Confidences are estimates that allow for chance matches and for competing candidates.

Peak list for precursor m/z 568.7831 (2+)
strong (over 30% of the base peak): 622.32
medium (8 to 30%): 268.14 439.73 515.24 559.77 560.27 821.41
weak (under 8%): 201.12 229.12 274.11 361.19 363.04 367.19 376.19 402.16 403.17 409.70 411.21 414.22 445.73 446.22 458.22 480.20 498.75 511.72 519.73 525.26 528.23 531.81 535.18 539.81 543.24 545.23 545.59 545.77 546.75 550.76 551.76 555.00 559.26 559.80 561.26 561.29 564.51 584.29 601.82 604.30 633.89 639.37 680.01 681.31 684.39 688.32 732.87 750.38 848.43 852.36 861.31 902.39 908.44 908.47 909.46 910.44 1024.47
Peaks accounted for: 525.26 is y5+; 622.32 is y6+ +P; 750.38 is y7+ +Q; 821.41 is y8+ +A; 411.21 is y8++; 908.44 is y9+ +S; 229.12 is b2+ +LD; 515.24 is b5+ +SAQ; 604.30 is y6-H2O+; 445.73 is y9-H2O++; 446.22 is y9-NH3++; 681.31 is b7-H2O+; 201.12 is a2+; 559.77 is p-H2O++; 560.27 is p-NH3++; 402.16 is int. DSAQ
Best candidate: LDSAQPSGSFK [0.99]
Precursor error: +0.6 ppm
Backbone bonds with an ion: 5 of 10
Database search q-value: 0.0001
Measured neutral mass: 1135.552 Da
Residues the ladder does not order: L1-D2, S7-K11

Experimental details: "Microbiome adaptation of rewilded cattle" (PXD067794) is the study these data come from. The sample derives from Bos taurus. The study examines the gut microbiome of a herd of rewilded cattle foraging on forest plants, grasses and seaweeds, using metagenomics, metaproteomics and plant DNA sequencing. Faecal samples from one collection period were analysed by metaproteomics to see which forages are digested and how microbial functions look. Peptides were generated by digestion with trypsin. The mass spectrometer used for acquisition was timsTOF Pro.